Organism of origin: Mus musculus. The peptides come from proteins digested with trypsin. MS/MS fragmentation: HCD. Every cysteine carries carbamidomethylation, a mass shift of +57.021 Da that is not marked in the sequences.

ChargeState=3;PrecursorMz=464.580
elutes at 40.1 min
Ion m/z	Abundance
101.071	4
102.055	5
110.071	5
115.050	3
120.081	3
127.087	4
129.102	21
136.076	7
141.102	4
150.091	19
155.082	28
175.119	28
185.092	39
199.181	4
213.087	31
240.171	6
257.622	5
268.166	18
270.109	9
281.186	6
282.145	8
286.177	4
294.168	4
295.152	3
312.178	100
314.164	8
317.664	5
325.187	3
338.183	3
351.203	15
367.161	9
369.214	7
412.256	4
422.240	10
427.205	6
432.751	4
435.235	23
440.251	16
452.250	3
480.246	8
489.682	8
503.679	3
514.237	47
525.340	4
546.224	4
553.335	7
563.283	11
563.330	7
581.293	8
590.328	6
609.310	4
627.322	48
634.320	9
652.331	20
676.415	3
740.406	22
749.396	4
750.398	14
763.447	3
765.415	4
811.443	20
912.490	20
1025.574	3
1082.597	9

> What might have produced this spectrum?
#1 PDPGLTALLSDHR, 99%

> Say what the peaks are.
| m/z | ion |
|---|---|
| 110.07 | immonium H |
| 127.09 | int(PG-CO) |
| 155.08 | int(PG) |
| 175.12 | y1 |
| 185.09 | a2 |
| 213.09 | b2 |
| 257.62 | y4++ |
| 268.17 | int(PGL) |
| 270.11 | int(DPG) |
| 282.15 | a3 |
| 286.18 | int(LTA) |
| 294.17 | y2-H2O |
| 295.15 | y2-NH3 |
| 312.18 | y2 |
| 314.16 | y5++ |
| 367.16 | b4 |
| 369.21 | int(PGLT) |
| 427.21 | y3 |
| 440.25 | int(PGLTA) |
| 452.25 | a5 |
| 480.25 | b5 |
| 514.24 | y4 |
| 553.34 | int(PGLTAL) |
| 563.28 | b6-H2O |
| 581.29 | b6 |
| 590.33 | y11++ |
| 609.31 | b12++ |
| 627.32 | y5 |
| 634.32 | b7-H2O |
| 652.33 | b7 |
| 740.41 | y6 |
| 765.42 | b8 |
| 811.44 | y7 |
| 912.49 | y8 |
| 1025.57 | y9 |
| 1082.60 | y10 |